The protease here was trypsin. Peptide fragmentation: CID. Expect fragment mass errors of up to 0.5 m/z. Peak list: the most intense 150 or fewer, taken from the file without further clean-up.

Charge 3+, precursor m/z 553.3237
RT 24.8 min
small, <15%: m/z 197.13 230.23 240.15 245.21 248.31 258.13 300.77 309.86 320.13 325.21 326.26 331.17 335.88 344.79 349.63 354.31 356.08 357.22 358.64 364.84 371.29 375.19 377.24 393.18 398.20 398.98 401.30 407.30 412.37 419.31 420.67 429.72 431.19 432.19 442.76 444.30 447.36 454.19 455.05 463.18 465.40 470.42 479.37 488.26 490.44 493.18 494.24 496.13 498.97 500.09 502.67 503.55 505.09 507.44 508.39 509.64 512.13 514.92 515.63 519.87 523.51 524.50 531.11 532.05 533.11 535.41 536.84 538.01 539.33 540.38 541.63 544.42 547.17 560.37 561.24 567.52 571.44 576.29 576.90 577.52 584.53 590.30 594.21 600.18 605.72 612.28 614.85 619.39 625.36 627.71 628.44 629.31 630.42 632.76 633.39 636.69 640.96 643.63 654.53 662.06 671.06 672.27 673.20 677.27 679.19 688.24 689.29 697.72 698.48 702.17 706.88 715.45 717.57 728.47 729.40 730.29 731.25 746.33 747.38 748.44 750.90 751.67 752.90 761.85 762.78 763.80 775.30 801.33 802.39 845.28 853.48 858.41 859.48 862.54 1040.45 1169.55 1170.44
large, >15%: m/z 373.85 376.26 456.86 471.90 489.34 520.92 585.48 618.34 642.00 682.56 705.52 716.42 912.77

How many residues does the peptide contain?
The peptide has 11 residues.

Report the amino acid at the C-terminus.
Lysine, written K.

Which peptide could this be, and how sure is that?
(+229.16)-VGNESPVQELK(+229.16)
Conf.: 99%

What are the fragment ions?
585.48 b9^2+ | 376.26 y1 | 642.00 b10^2+ | 489.34 y2 | 471.90 y6^2+ | 716.42 b5 | 456.86 b7^2+ | 520.92 b8^2+ | 618.34 y3 | 373.85 y4^2+ | 463.18 y6-H2O^2+ or y6-NH3^2+ | 407.30 b6^2+ | 377.24 y1 iso1 | 746.33 y4 | 619.39 y3 iso1 | 490.44 y2 iso1 | 717.57 b5 iso1 | 629.31 b4 | 747.38 y4 iso1 | 630.42 b4 iso1

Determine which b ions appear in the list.
b4, b5, b6, b7, b8, b9 and b10.

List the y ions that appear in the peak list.
y1, y2, y3, y4 and y6.

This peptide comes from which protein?
WD repeat-containing protein 44 (WDR44, Q5JSH3), residues 46 to 56.

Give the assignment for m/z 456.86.
At m/z 456.86 the ion is b7^2+, which denotes the first 7 residues (VGNESPV), charge 2+.